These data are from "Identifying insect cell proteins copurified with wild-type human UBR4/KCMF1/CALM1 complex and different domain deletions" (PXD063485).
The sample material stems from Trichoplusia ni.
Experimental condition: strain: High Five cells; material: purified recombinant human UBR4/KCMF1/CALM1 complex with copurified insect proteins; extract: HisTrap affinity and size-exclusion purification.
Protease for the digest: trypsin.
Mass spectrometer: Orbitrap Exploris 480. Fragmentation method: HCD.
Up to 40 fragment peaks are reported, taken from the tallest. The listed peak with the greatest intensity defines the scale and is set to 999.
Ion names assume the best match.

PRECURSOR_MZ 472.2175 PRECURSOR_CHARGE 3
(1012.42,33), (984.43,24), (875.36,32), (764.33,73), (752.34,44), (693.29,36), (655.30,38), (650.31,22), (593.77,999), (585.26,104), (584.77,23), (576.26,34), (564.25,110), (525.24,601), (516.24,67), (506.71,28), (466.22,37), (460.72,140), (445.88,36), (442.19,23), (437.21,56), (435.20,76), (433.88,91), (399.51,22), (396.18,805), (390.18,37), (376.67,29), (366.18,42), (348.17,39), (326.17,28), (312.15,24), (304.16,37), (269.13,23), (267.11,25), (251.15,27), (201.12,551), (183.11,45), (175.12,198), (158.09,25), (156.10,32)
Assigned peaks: 175.12 y1 +R | 304.16 y2 +E | 435.20 y3 +M | 564.25 y4 +E | 693.29 y5 +E | 764.33 y6 +A | 460.72 y7++ +R | 525.24 y8++ +E | 593.77 y9++ +H | 396.18 y9+++ | 650.31 y10++ +L | 433.88 y10+++ | 366.18 b3 +DLH | 326.17 b5++ +ER | 158.09 y1-NH3 | 516.24 y8-H2O++ | 584.77 y9-H2O++ | 585.26 y9-NH3++ | 348.17 b3-H2O | 201.12 a2 | 466.22 p-H2O+++ | 251.15 int. LH | 267.11 int. HE
Best candidate: DLHERAEEMER
ID confidence: confident
Modified residues: none | Calculated mass: 1413.6307 Da | Error: -0.0 ppm | Share of listed intensity explained: 88% | Bond coverage: 10 of 10 | From protein: Nucleobindin-2 isoform X1 (LOC113493950, A0A7E5VHL9) | Species: Trichoplusia ni